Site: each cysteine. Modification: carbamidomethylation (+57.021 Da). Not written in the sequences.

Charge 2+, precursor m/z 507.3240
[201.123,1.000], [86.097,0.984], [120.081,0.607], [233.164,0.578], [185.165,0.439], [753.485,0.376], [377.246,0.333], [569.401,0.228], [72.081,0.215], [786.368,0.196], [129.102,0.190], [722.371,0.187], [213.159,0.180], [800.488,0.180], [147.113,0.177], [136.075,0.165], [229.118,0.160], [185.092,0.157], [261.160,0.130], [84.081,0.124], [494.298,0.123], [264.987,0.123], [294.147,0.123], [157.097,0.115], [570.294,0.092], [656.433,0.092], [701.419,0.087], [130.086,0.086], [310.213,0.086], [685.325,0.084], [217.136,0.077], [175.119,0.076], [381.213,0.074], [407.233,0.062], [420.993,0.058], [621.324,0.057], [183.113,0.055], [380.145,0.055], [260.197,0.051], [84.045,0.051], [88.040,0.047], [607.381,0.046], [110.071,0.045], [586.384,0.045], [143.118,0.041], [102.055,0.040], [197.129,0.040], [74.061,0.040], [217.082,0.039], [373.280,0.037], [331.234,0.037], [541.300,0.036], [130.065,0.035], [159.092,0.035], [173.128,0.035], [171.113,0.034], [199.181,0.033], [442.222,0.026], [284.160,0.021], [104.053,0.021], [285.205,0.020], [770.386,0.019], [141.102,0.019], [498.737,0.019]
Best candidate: FLPSPVIIK
Posterior probability: 99%
Modified residues: none | Calculated mass: 1012.6321 Da | Mass error: +1.3 ppm | Share of listed intensity explained: 61% | Taxon: Nasonia vitripennis | Measured neutral mass: 1012.633 Da
Peak identities: 72.081 immonium V; 84.081 immonium K-NH3; 86.097 immonium L/I; 120.081 immonium F; 129.102 y1-H2O; 130.086 y1-NH3; 147.113 y1; 157.097 PS-CO internal; 185.092 PS internal; 185.165 VI-CO internal; 197.129 PV internal; 213.159 VI internal; 233.164 a2; 260.197 y2; 261.160 b2; 284.160 SPV internal; 285.205 y5 2+; 310.213 PVI internal; 373.280 y3; 377.246 y7 2+; 381.213 PSPV internal; 494.298 PSPVI internal; 569.401 y5; 607.381 PSPVII internal; 656.433 y6; 753.485 y7

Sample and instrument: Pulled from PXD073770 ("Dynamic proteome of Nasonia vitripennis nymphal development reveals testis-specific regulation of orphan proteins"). organism=Nasonia vitripennis. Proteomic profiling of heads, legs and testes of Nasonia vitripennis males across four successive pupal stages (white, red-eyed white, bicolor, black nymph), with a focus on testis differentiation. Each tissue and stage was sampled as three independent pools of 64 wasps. Cleaved with trypsin. Acquired on Q Exactive HF.